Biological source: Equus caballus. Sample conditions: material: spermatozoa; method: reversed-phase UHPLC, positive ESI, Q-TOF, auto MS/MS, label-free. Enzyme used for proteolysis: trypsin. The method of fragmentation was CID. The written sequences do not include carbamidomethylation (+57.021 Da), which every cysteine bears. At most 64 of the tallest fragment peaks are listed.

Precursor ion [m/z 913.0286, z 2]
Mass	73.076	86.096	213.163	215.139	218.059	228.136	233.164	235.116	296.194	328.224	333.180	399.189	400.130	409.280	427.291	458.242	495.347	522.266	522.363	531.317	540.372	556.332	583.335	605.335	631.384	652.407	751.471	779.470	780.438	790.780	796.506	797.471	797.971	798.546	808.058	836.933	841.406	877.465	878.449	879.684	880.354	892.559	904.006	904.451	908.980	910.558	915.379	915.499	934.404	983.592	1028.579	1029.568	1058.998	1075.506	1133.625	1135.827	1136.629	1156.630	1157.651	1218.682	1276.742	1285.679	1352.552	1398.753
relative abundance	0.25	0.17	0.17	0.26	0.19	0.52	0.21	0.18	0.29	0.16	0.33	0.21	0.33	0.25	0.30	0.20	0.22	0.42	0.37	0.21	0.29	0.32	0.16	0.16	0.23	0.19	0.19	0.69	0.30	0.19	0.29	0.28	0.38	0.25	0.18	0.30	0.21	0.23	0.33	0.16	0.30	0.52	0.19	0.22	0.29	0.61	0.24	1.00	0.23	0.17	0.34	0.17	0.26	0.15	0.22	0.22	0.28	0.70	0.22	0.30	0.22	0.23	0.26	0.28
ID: VLTILEQLPGMVVVADK [confident]
Mods: none
Molecular formula: C83H145N19O24S
Monoisotopic mass: 1824.0431 Da
Error: -0.2 ppm
Share of listed intensity explained: 45%
Bonds covered: 8 of 16
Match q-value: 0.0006
Protein: Phospholipase B-like (PLBD2, F6X085)
Location: 409-425
Protein's organism: Equus caballus
Peak labels: 86.096 is L/I immonium, 213.163 is b(2)+, 215.139 is internal-LT, 296.194 is b(3)-H2O+, 328.224 is internal-LTI, 333.180 is y(3)+, 409.280 is b(4)-H2O+, 427.291 is b(4)+, 522.363 is b(5)-H2O+, 531.317 is y(5)+, 540.372 is b(5)+, 779.470 is b(7)-H2O+, 780.438 is b(7)-NH3+, 797.471 is b(7)+, 892.559 is b(8)-H2O+, 904.006 is prec-H2O++, 910.558 is b(8)+, 915.499 is y(9)+, 1028.579 is y(10)+, 1156.630 is y(11)+, 1276.742 is b(12)-H2O+, 1285.679 is y(12)+, 1398.753 is y(13)+